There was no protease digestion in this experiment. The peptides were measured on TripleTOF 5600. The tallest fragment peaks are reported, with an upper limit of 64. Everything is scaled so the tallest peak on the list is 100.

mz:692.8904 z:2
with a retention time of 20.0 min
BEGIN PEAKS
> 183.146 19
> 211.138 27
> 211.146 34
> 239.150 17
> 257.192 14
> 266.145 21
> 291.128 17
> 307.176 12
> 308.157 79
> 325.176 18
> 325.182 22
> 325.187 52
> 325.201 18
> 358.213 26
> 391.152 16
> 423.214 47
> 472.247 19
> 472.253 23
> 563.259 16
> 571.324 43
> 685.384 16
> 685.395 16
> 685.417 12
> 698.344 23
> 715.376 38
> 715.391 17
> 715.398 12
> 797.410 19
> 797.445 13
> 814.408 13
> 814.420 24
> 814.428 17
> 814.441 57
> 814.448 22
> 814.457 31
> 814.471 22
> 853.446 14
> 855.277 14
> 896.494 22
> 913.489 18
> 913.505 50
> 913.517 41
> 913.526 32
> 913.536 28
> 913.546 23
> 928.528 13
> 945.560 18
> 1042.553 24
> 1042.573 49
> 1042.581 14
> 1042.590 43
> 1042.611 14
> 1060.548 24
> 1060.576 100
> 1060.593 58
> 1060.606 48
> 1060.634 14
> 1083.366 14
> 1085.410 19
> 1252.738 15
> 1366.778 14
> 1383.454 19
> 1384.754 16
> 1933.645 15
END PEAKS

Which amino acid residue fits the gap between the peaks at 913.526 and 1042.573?
gap=129.047; residue=glutamate (E); residue mass=129.043

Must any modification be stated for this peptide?
No.

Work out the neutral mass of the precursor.
Using (m/z − 1.00728) × 2, the mass is 1383.766 Da.

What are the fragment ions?
1060.576: y9+
308.157: b3-NH3+
814.441: y7+
325.187: b3+
913.505: y8+
1042.573: b9+
571.324: b5+
715.376: y6+
913.526: b8+
358.213: int(PIF)
472.253: b4+
698.344: y6-NH3+
896.494: b8-NH3+
797.410: y7-NH3+
472.247: y4+
1384.754: parent+
307.176: b3-H2O+

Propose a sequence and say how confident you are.
NPIFVVSREPLN [99%]

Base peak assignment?
m/z 1060.576 is y9+: the last 9 residues (FVVSREPLN), charge 1+.

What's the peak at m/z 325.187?
That peak, m/z 325.187, is b3+: the first 3 residues (NPI), charge 1+.

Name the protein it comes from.
Serine/threonine-protein kinase TBK1 (TBK1, Q9UHD2), residues 377 to 388.

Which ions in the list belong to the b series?
b3, b4, b5, b8 and b9.